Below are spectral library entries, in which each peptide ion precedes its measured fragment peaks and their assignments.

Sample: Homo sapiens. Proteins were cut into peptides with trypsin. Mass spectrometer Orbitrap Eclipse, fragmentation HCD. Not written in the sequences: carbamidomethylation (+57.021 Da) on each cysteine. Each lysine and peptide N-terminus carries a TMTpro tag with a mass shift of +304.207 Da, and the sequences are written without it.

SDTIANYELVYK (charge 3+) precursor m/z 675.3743
110.0706 8
120.0800 18
136.0748 95 immonium Y
148.8455 10
148.8503 11
148.8548 16
148.8599 31
148.8652 23
148.8700 10
148.8746 12
148.8795 9
159.0907 56
175.1179 19
181.6117 45
186.0862 12
230.1689 24
250.1172 10
293.1116 16
304.1278 9
305.2127 20 cleaved tag
352.1989 13
357.1912 12
361.2046 19
365.7047 23
388.2858 13
396.7232 18
407.1548 9 NYE internal
420.2391 10
433.2712 12
451.3181 98 y1
452.2231 18
466.2749 16
507.2712 12 b2
534.2820 18
535.2762 21
535.7773 38
552.3651 9
564.4021 9
578.3082 25
584.3446 9
590.3080 11 b3-H2O
608.3188 61 b3
614.3807 100 y2
647.3660 20
666.8984 21
677.3752 11
691.3918 18
713.4487 28 y3
721.4023 60 b4
730.4024 23
748.4125 36
792.4393 50 b5
819.4487 9
822.4332 15
826.5333 10 y4
843.4847 14
861.4967 29
906.4813 64 b6
913.4268 10
932.9281 12
935.4398 15
953.4877 9
1198.5897 9 b8
1199.5874 16
Probability: 99%

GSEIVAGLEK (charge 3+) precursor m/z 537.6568
136.0748 3
143.1171 10 VA-CO internal
171.1118 7 VA internal
181.6123 5
215.1378 4 EI-CO internal
228.1330 3 VAG internal
230.1690 5
233.1790 3
242.1486 3 AGL internal
243.1326 4 EI internal
281.6782 8 y2-H2O²⁺
305.2129 7 cleaved tag
346.1992 8
347.2251 2 y3²⁺
358.2173 2
362.2341 3 b1
388.2859 6
395.7332 17
418.2966 3
431.2521 5 b2-H2O
445.7649 3
449.2660 3 b2
450.3148 5
451.3177 68 y1
459.7622 4
547.3383 5
549.2603 2
550.3132 5 a3
560.2966 2 b3-H2O
562.3491 11 y2-H2O
564.4012 9
566.3452 2
577.3050 4
578.3077 65 b3
579.3575 3
580.3597 58 y2
616.3594 5 y9-H2O²⁺
634.3702 10
663.3964 11 a4
664.2864 2
673.3807 3 b4-H2O
675.3957 8
676.3814 2
690.3894 5
691.3910 100 b4
692.3494 2
693.3516 3
693.4430 12 y3
711.3954 2
715.4277 2
724.4126 3
728.4183 2
733.4382 5 y4-NH3
750.4642 25 y4
762.4640 3 a5
788.4799 3
789.4615 2
790.4588 24 b5
795.3253 2
806.4354 2
821.5011 12 y5
847.4805 3
861.4958 9 b6
918.5167 26 b7
Probability: 99%

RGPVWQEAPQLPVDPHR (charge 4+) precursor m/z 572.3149
110.0707 6 immonium H
115.0861 7
136.0750 14
156.0760 4
167.0807 3
169.1327 9 PV-CO internal
175.1181 13 y1
181.6093 4
197.1275 3 PV internal
198.1227 4 PQ-CO internal
226.1175 16 PQ internal
230.1693 3
235.1178 4 PH internal
244.0916 3
305.2130 5 cleaved tag
312.1539 7 PVD internal
323.2234 3
357.7312 3 b4²⁺
360.6914 18 y6²⁺
375.2279 3
392.2022 7 y3-NH3
405.7050 3
409.2288 84 y3
433.2712 4
442.2715 4
446.2460 4
450.7704 6 b5²⁺
451.3179 18
459.2833 3
459.7822 3
500.8016 3
507.3078 4
514.7991 20 b6²⁺
524.2551 12 y4
544.3752 3
565.3230 13
578.3436 13
579.3204 75 b7²⁺
580.3593 6
600.8411 11
614.8386 100 b8²⁺
623.3226 8 y5
634.3705 4
663.3654 10 b9²⁺
667.3914 15
671.8779 13
677.4114 5
678.4148 7
691.4273 7
697.4286 3 b4-NH3
713.3961 20
720.3750 57 y6
727.3937 57 b10²⁺
769.9380 3
783.9355 5 b11²⁺
806.4535 5
807.4567 5
833.4578 6 y7
844.4875 5
845.4894 5
863.5003 3
934.5104 5
1157.6301 5 b7
1228.6672 8 b8
Probability: 99%

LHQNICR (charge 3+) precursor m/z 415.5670
110.0710 100 immonium H
112.0503 3
112.0866 3 immonium R-NH3
116.0704 3
155.0923 5
158.0921 6 y1-NH3
175.1186 23 y1
181.6111 14
200.1389 7 NI-CO internal
203.0592 6
207.6423 7
221.6400 3
225.0977 5
226.0818 4
228.1340 4 NI internal
230.1698 4
242.0587 3
243.1084 8 QN internal
248.1932 3
249.0979 4
264.1844 7
266.1245 7 HQ internal
275.1165 4
278.1819 8 b2²⁺
286.6951 10
294.1443 4
294.6933 3
301.0963 3
304.2109 3
304.2301 7
305.2139 37 cleaved tag
311.1712 3
318.1226 23 y2-NH3
322.2403 3
323.2245 5
335.1491 18 y2
336.6656 4
339.1656 3
342.2111 7 b3²⁺
345.1308 4
356.1931 3 QNI internal
388.1665 4 NIC internal
389.3000 3
390.3030 45 a1
396.6815 14
399.2330 3 b4²⁺
417.2953 3
418.2979 91 b1
431.2064 3 y3-NH3
441.1906 3
442.2723 5
448.2329 15 y3
451.3198 4
458.2162 6
471.2665 3
527.3614 8 a2
545.2493 10 y4-NH3
555.3566 15 b2
562.2759 26 y4
573.2436 5
672.3241 5
673.3074 18 y5-NH3
690.3340 25 y5
827.3925 10 y6
Probability: 99%